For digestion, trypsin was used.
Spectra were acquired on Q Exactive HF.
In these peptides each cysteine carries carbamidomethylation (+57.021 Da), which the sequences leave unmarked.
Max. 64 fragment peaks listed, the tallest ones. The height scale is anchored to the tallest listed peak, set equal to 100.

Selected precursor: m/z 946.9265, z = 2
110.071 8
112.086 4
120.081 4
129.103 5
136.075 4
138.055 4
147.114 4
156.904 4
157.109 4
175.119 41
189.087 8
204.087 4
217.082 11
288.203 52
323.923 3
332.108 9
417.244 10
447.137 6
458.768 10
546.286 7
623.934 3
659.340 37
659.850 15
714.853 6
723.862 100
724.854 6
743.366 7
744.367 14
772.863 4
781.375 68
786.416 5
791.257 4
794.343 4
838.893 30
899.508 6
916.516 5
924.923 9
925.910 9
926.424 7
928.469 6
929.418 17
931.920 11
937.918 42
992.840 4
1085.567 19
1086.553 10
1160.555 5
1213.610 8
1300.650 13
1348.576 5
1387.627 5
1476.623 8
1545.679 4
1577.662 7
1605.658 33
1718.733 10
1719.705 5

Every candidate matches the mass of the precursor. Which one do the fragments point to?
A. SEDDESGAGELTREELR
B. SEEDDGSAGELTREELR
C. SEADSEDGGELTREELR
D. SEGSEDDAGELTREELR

SEDDESGAGELTREELR, labeled A. Matched b and y ions: 16 for A, 12 for B, 11 for C and 11 for D.

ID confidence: confident
Fragment assignments: y13²⁺ at 723.862, y14²⁺ at 781.375, y2 at 288.203, prec-H2O²⁺ at 937.918, y1 at 175.119, y12²⁺ at 659.340, b15 at 1605.658, y15²⁺ at 838.893, y9-NH3 at 1085.567, y12-NH3 at 1300.650, b2 at 217.082, b16 at 1718.733, y3 at 417.244, b3 at 332.108, y11-NH3 at 1213.610, a2 at 189.087, b14 at 1476.623, a15 at 1577.662, y4 at 546.286, b4 at 447.137, y13-H2O²⁺ at 714.853, y6-NH3 at 786.416, y7 at 916.516, y14-NH3²⁺ at 772.863, y1-H2O at 157.109, b8 at 791.257, immonium R-NH3 at 112.086